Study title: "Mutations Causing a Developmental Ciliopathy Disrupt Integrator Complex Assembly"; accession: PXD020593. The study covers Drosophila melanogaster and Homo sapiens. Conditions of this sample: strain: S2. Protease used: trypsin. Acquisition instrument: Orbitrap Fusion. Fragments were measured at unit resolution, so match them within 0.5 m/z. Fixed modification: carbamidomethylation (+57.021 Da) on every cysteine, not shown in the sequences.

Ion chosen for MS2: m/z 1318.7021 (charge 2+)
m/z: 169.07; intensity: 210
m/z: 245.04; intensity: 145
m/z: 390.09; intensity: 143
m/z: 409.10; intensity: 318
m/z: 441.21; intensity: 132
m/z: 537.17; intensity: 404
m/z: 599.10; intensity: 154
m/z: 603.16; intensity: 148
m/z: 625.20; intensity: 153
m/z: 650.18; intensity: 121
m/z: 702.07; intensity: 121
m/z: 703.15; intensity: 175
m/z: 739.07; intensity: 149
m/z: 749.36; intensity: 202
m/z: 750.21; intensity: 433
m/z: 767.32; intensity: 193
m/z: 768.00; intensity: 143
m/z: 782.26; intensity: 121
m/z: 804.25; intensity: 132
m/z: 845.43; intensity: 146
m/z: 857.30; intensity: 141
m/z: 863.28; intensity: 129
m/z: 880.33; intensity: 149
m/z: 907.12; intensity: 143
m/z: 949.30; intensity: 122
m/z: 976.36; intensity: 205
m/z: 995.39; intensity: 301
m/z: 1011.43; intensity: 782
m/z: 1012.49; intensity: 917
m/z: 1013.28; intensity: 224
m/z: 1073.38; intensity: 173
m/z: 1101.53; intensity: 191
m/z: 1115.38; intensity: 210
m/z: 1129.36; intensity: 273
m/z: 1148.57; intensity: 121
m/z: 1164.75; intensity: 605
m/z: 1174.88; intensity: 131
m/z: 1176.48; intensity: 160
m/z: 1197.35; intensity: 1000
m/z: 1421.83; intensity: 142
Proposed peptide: MLPPDVQVILLSATM(ox)PPDVLEVSR
Certainty: 90%
Also possible: none
Elemental formula: C117H198N28O36S2 | Calculated monoisotopic mass: 2635.3965 Da | Precursor error: -2.6 ppm | Cleavages seen: 6 of 23 | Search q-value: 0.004 | Stretches of unproven order: M1-L2, P4-V8, I9-M15, P16-D18, L20-R24
Peak assignments: y5 603.16 | y6 702.07 | y9 1011.43 | y21^2 1148.57 | b2 245.04 | b8 880.33 | b8-NH3 863.28 | b9-NH3 976.36 | a6 625.20